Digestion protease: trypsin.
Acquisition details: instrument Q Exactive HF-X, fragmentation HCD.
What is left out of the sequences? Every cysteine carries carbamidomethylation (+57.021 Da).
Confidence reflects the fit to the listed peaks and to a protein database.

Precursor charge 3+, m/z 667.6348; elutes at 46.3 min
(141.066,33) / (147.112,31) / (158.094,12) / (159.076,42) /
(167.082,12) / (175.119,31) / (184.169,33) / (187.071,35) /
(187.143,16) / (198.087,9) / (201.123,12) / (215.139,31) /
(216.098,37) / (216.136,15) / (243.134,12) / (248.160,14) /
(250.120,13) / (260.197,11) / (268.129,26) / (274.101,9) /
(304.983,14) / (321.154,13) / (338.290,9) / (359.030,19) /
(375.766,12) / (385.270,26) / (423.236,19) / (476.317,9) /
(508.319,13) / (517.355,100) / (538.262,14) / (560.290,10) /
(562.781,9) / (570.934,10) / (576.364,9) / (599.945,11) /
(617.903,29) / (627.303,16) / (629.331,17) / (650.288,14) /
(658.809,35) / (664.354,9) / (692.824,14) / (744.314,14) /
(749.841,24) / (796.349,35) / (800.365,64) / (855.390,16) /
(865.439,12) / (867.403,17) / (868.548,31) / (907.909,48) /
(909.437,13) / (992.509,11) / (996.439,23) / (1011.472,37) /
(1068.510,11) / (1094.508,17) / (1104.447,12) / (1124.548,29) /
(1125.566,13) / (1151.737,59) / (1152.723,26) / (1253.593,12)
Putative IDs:
#1 GESQTNMELSKEEDFTR: 99%
Precursor mass error: +1.6 ppm | Precursor neutral mass: 1999.883 Da
Matched peaks: 800.365 [y13^2], 907.909 [y15^2], 159.076 [a2], 1011.472 [y8], 796.349 [y6], 187.071 [b2], 175.119 [y1], 1124.548 [y9], 749.841 [y12^2], 423.236 [y3], 627.303 [y10^2], 855.390 [y14-H2O^2], 538.262 [y4], 650.288 [y5-NH3], 692.824 [y11^2], 158.094 [y1-NH3], 1253.593 [y10], 562.781 [y9^2], 274.101 [b3]